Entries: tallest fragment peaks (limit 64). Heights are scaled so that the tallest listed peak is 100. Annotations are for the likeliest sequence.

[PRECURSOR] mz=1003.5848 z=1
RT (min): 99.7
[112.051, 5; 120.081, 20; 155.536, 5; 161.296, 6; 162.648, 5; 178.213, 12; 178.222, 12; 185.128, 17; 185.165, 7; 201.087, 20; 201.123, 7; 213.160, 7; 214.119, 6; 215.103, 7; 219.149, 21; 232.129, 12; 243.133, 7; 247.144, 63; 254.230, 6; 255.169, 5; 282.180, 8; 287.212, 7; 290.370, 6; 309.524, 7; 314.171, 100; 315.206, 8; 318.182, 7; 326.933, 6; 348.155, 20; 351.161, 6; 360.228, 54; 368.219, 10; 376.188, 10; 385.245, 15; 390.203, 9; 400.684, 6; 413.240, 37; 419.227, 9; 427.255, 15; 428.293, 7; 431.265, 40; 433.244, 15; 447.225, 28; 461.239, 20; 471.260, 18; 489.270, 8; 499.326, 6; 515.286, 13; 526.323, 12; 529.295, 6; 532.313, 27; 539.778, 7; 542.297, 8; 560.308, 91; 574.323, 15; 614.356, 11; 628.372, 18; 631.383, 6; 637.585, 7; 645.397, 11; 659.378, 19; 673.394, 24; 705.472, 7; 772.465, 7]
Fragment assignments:
232.129 → y2
247.144 → b2
360.228 → b3
431.265 → b4
560.308 → b5
673.394 → b6
772.465 → b7
214.119 → y2-H2O
427.255 → y4-NH3
542.297 → b5-H2O
219.149 → a2
532.313 → a5
645.397 → a6
314.171 → internal IAE
413.240 → internal VIAE
120.081 → immonium F
Candidates, best first: {"FVIAELVNV": 0.99}
Theoretical neutral mass: 1002.5750 Da | Mass error: +2.5 ppm | Matched intensity: 52% | Bond coverage: 6 of 8 | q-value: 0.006 | Protein: General transcription factor IIH subunit 5 (GTF2H5, Q6ZYL4) | Position in protein: 44-52 | Species: Homo sapiens | Order not shown by the fragments: F1-V2, N8-V9

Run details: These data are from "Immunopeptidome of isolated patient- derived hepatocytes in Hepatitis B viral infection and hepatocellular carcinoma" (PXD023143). Biological source: Homo sapiens. Conditions of this sample: extract: HLA-I bound peptides (immunoprecipitation). The peptides were measured without protease digestion. Spectra were acquired by HCD fragmentation; the instrument was Orbitrap Fusion Lumos.